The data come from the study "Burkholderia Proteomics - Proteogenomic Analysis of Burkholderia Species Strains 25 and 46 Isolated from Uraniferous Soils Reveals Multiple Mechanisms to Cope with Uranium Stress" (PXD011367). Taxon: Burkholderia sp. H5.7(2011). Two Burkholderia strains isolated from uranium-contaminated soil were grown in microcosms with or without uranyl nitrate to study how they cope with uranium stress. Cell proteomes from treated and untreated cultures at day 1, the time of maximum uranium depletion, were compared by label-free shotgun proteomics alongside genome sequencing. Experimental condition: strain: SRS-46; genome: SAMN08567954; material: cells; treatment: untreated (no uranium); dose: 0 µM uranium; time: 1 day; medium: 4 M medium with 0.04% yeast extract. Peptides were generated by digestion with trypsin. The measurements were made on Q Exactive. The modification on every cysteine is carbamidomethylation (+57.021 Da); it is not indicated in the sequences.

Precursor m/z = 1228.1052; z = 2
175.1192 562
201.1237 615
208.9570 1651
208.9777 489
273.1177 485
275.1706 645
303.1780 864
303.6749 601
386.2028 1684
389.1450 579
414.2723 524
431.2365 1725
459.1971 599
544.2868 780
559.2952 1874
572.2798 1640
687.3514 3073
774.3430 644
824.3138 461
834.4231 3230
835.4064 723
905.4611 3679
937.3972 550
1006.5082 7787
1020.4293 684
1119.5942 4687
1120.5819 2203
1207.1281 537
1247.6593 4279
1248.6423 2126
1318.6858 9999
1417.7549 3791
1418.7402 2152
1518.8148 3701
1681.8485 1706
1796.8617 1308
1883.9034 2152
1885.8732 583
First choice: LSGQWSDYTVAQLTAFQQGAGAR
Estimated confidence: very strong
Not ruled out: none
Modifications: none
Molecular formula: C108H163N31O35
Calculated monoisotopic mass: 2454.1928 Da
Precursor mass error: +1.2 ppm
Backbone bonds with an ion: 17 of 22
Labelled peaks:
175.1192 y1
303.1780 y3
431.2365 y5
559.2952 y6
687.3514 y7
834.4231 y8
905.4611 y9
1006.5082 y10
1119.5942 y11
1247.6593 y12
1318.6858 y13
1417.7549 y14
1518.8148 y15
201.1237 b2
386.2028 b4
572.2798 b5
774.3430 b7
937.3972 b8
544.2868 a5
273.1177 internal SGQ
389.1450 internal WSD
459.1971 internal SGQW